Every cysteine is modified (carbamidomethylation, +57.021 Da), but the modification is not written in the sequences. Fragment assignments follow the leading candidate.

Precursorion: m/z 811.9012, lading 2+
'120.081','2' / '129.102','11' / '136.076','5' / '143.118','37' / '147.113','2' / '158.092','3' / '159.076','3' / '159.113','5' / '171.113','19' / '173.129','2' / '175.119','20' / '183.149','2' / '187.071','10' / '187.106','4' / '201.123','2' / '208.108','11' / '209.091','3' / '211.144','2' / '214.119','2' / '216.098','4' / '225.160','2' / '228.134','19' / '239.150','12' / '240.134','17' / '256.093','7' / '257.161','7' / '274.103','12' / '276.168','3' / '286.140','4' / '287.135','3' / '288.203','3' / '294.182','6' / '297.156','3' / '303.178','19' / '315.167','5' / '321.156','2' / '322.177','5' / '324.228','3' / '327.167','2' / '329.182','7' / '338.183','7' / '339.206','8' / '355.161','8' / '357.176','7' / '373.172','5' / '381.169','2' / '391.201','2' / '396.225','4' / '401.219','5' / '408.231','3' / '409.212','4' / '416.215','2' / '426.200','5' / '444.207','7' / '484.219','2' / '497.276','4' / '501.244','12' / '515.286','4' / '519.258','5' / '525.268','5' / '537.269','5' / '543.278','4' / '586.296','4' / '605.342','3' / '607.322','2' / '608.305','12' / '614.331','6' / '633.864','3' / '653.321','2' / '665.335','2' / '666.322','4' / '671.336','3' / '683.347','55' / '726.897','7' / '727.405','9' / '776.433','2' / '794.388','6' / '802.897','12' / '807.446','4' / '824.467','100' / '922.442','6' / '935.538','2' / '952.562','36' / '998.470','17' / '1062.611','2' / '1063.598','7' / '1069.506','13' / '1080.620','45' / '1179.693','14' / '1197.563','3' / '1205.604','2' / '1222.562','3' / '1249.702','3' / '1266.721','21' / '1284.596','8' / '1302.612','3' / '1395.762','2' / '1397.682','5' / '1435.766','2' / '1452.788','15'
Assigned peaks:
175.119	y1 +R
303.178	y3 +AG
586.296	y6 +PAD
683.347	y7 +P
998.470	y9 +WE
1069.506	y10 +A
1197.563	y11 +Q
1284.596	y12 +S
1397.682	y13 +I
339.206	b3 +QPI
1205.604	b11
158.092	y1-17
665.335	y7-18
666.322	y7-17
208.108	b2-18
209.091	b2-17
322.177	b3-17
409.212	b4-17
537.269	b5-17
607.322	b6-18
608.305	b6-17
794.388	b7-17
922.442	b8-18
1302.612	b12-18
802.897	precursor-18(2+)
287.135	internal SQA
329.182	internal ISQ
355.161	internal PADA
484.219	internal AWEP
First choice: QPISQAWEPPADAGR, 0.99
Modified residues: none; Theoretical neutral mass: 1621.7849 Da; Matched intensity: 30%; Bond coverage: 10 of 14; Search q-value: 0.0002; Order not fixed by the main ion series: Q1-P2, W7-E8, P10-A11, A13-G14
Likely interfering peptide: AVGESVQKPLLYYR, 2+, precursor 811.95. Ions: b2 171.113, b3 228.134, y2 338.183, b4 357.176, b5 444.207, y3 501.244, b6 543.278, y4 614.331, b7 671.336, y6 824.467, y7 952.562, y8 1080.620, y9 1179.693, y10 1266.721, y11 1395.762, y12 1452.788

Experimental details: The sample was taken from Gallus gallus. The sample: material: enrichment culture cell pellet from caecal digesta; treatment: 13C-labelled myo-inositol, 1 mM; dose: 1 mM; time: 8 hour incubation; medium: anaerobic minimal medium, 39 °C. Protein digestion was performed with trypsin. Data were collected with HCD fragmentation on Q Exactive HF.